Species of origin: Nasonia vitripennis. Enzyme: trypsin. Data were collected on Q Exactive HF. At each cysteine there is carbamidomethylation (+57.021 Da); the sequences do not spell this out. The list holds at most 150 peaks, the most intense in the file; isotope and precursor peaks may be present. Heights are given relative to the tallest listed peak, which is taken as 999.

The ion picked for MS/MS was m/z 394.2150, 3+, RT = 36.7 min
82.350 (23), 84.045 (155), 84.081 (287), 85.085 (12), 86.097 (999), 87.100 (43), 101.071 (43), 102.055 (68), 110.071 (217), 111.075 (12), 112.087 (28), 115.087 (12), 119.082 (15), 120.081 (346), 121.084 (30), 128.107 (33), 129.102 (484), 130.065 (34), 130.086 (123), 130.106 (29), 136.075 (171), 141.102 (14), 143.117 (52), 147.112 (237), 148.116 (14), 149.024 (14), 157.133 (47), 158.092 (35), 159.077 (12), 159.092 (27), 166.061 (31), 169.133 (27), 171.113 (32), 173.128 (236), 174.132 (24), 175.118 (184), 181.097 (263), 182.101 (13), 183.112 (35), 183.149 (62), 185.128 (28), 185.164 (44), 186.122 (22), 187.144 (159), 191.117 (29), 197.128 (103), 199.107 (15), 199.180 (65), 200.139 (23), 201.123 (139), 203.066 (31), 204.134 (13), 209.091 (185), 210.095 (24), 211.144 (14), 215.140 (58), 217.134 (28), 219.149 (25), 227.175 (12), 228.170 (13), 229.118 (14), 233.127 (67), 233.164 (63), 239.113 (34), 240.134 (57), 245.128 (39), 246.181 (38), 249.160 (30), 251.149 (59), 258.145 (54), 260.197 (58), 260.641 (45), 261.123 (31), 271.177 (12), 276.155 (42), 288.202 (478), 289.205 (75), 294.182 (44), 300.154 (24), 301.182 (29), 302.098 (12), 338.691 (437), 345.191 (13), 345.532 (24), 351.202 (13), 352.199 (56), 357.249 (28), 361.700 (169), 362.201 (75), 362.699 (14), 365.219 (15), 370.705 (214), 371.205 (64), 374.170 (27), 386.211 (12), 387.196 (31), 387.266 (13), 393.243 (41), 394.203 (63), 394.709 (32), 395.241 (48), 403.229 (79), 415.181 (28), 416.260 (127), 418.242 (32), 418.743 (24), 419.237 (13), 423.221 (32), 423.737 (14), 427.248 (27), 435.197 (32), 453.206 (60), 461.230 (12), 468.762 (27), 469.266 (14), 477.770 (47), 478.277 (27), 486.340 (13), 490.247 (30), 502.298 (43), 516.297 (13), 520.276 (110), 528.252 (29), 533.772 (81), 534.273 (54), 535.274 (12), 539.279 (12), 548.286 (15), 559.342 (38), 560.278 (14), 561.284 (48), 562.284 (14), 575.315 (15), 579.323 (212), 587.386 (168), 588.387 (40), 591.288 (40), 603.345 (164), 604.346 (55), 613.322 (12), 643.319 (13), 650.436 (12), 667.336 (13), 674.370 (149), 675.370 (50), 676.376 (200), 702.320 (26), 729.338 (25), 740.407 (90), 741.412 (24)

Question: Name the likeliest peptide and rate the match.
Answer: EPTIHTVDLR
Confidence: 0.99

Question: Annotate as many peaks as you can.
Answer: 84.045: immonium E-H2O, 86.097: immonium L/I, 87.100: immonium L/I 13C, 102.055: a1, 110.071: immonium H, 111.075: immonium H 13C, 112.087: immonium R-NH3, 158.092: y1-NH3, 175.118: y1, 199.107: a2, 209.091: b2-H2O, 210.095: b2-H2O 13C, 271.177: y2-NH3, 288.202: y2, 289.205: y2 13C, 300.154: a3, 351.202: y9 3+, 352.199: internal TIH, 361.700: y6-H2O 2+, 362.201: y6-H2O 2+ 13C, 370.705: y6 2+, 371.205: y6 2+ 13C, 403.229: y3, 418.242: y7-H2O 2+, 418.743: y7-H2O 2+ 13C, 423.221: b4-H2O, 427.248: y7 2+, 453.206: internal HTVD, 468.762: y8-H2O 2+, 469.266: y8-H2O 2+ 13C, 477.770: y8 2+, 502.298: y4, 560.278: b5-H2O, 603.345: y5, 604.346: y5 13C, 740.407: y6, 741.412: y6 13C